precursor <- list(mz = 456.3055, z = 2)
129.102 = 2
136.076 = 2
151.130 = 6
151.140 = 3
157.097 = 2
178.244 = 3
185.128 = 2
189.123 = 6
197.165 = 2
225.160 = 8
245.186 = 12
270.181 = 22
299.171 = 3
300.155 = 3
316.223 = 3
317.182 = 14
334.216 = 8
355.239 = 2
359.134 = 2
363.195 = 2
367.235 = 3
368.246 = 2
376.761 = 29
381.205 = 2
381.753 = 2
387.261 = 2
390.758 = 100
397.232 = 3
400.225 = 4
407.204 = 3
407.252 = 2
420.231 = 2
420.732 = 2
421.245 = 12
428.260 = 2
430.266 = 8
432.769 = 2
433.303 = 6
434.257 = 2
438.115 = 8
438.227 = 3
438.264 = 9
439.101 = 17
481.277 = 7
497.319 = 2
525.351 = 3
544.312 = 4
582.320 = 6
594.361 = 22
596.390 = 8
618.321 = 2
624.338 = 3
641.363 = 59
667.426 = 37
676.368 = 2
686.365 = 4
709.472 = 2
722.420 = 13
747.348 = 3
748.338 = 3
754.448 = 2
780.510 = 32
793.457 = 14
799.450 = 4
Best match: ALRALAAIL (likely); alternatively ARALLAALL (unlikely); alternatively GVRIVAAIL (unlikely)
More than one sequence is compatible with the scan.
Measured neutral mass: 910.596 Da
Peak identities for the first candidate: 390.758 [b8 2+], 667.426 [b7], 780.510 [b8], 245.186 [y2], 596.390 [b6], 334.216 [b7 2+], 525.351 [b5], 316.223 [y3], 185.128 [b2], 387.261 [y4], 381.753 [b8-H2O 2+]
Looks chimeric with: GVLPNIQAV (2+, m/z 455.77): 157.097 [b2], 189.123 [y2], 270.181 [b3], 317.182 [y3], 367.235 [b4], 430.266 [y4], 481.277 [b5], 544.312 [y5], 594.361 [b6], 641.363 [y6], 722.420 [b7], 754.448 [y7], 793.457 [b8]

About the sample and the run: The sample is from Homo sapiens. The sample: material: CD34-enriched hematopoietic progenitor cells from mobilized blood; clinical group: benign (no hematological malignancy); extract: HLA class I peptides (W6/32 immunoaffinity); method: nano-LC-MS/MS, Orbitrap Fusion Lumos, CID, positive. Peptides analyzed as is, no protease digest. Ion dissociation was performed by CID.